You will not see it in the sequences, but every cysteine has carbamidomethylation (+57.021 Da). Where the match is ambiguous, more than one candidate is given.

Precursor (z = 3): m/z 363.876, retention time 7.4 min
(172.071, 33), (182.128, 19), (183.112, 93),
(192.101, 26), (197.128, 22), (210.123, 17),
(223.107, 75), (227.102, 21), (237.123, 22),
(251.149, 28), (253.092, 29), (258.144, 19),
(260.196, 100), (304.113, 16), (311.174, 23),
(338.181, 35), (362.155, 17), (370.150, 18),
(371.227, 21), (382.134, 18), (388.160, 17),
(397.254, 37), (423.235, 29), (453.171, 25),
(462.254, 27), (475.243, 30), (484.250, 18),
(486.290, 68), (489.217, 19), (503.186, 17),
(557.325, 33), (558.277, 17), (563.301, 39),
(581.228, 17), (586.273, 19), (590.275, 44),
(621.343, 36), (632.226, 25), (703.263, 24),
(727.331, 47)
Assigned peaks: 210.123 b2-H2O | 260.196 y2 | 311.174 y5++ | 338.181 b3-H2O | 362.155 internal SHH | 397.254 y3 | 423.235 y7-NH3++ | 475.243 internal ISHH | 621.343 y5
Top candidate: QVQISHHLK - strong
PTMs: none; Calculated monoisotopic mass: 1088.6091 Da; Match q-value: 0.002; Precursor neutral mass: 1088.606 Da; Order taken from the database: Q1-I4, S5-H6, L8-K9

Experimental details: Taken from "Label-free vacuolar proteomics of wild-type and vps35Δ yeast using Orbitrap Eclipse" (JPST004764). The sample was prepared from Saccharomyces cerevisiae. The study asks which proteins, especially retromer cargoes, accumulate in the vacuole when the retromer subunit Vps35 is missing. Vacuoles were isolated from wild-type and vps35 deletion budding yeast grown to stationary phase and compared by label-free proteomics. Experimental condition: strain: BY4741; material: isolated vacuoles; genotype: vps35 deletion; time: stationary phase. The peptides come from proteins digested with trypsin. MS2 spectra: HCD, acquired on Orbitrap Eclipse.